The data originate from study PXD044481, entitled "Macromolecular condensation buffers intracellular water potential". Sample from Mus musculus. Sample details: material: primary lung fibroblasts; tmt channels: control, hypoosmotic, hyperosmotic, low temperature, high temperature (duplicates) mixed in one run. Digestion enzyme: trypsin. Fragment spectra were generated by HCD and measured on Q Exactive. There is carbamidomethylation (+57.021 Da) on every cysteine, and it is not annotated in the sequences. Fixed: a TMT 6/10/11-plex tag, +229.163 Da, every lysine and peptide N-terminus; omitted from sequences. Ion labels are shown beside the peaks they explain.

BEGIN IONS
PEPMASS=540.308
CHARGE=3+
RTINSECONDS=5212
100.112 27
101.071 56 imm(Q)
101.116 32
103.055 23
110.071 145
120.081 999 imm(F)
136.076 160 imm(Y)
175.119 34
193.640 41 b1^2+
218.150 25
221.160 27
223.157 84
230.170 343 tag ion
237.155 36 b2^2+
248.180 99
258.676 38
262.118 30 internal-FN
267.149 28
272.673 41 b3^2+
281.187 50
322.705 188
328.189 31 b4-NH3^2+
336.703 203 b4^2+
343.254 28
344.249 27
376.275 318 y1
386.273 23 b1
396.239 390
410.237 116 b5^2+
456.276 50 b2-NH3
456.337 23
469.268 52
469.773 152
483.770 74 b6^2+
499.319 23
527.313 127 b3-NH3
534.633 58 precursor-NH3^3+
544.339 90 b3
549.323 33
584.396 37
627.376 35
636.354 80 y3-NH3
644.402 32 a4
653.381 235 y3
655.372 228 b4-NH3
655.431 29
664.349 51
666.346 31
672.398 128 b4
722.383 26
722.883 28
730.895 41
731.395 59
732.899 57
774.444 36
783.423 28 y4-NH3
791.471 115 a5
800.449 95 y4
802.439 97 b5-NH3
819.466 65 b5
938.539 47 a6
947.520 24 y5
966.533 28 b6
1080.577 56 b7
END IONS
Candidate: RSAQFFNYK (99%)
Modified residues: only the fixed ones
Intensity explained: 67%
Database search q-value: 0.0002
Order taken from the database: none